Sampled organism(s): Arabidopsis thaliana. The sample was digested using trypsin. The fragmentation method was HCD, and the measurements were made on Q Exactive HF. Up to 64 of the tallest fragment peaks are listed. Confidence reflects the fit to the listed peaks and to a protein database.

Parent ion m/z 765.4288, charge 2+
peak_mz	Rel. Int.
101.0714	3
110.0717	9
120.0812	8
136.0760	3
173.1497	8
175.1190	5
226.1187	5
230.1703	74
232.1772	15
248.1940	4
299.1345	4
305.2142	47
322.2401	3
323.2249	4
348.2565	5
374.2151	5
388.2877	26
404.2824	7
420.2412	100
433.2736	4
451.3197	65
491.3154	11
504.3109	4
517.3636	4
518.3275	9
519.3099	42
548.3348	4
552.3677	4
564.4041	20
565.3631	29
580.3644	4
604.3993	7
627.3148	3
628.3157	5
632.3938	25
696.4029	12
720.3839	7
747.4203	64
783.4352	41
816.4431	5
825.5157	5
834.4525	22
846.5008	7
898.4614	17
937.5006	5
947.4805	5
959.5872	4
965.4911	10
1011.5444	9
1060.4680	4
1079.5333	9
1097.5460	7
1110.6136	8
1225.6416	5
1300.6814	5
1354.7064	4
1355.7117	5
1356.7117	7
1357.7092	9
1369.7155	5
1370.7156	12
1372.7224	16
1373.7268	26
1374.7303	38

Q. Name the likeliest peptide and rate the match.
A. [TMTpro]-DVLDSMNK[TMTpro]
Posterior probability: 0.99

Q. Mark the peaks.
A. y1 +K[TMTpro] at 451.3197, y2 +N at 565.3631, y3 +M at 696.4029, y4 +S at 783.4352, y5 +D at 898.4614, y6 +L at 1011.5444, y7 +V at 1110.6136, b1 +[TMTpro]-D at 420.2412, b2 +V at 519.3099, b3 +L at 632.3938, b4 +D at 747.4203, b5 +S at 834.4525, b6 +M at 965.4911, b7 +N at 1079.5333, y2-NH3 at 548.3348, b5-H2O at 816.4431, b6-H2O at 947.4805, a2 at 491.3154, a3 at 604.3993, a6 at 937.5006, cleaved tag at 305.2142

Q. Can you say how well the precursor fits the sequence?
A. Referenced to the computed m/z of 765.4281, the error is +0.9 ppm.